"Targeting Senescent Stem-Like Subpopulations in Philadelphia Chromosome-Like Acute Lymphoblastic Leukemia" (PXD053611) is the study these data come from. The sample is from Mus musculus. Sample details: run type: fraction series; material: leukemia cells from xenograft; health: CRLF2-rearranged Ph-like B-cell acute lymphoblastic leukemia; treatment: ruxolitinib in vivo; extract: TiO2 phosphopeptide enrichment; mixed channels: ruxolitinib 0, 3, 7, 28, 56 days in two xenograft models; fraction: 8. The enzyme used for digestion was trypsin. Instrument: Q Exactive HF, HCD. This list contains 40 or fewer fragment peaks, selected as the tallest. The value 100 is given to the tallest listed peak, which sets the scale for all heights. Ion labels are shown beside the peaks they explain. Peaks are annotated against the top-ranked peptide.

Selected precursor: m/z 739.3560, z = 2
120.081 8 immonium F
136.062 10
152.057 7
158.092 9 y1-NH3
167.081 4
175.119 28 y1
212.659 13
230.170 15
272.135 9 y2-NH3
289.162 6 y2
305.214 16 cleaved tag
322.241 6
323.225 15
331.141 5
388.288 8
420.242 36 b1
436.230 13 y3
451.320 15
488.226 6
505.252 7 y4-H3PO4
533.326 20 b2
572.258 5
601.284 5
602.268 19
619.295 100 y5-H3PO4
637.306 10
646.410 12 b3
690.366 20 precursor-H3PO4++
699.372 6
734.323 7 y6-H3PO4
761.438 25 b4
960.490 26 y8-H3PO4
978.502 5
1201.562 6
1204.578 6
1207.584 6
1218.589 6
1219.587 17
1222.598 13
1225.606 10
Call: (+304.21)-DLIDNS(+79.97)FNR
Certainty: 99%
Modified residues: a TMTpro tag on the N-terminus and phosphorylation on S6
Theoretical neutral mass: 1476.6935 Da
Mass error: +2.7 ppm
Explained intensity: 61%
Cleavages seen: 7 of 8
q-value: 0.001
Protein: pre-rRNA 2'-O-ribose RNA methyltransferase FTSJ3 (Ftsj3, Q9DBE9)
Order not fixed by the main ion series: N5-S6